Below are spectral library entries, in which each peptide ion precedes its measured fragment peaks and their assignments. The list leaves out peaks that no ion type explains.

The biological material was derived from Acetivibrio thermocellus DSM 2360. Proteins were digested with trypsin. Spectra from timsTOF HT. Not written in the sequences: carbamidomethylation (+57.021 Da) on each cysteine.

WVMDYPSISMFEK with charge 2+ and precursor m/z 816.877
> 258.158/19.8 a2
> 286.157/14.1 b2
> 532.218/19.6 b4
> 641.299/22.7 y5
> 667.287/12.0 a5
> 674.312/19.5 y11++
> 695.285/19.0 b5
> 808.374/20.6 precursor-NH3++
> 841.413/11.2 y7
> 938.459/100.0 y8
> 1101.526/49.5 y9
> 1216.549/35.4 y10
> 1347.599/24.3 y11
Chance of being right: 98%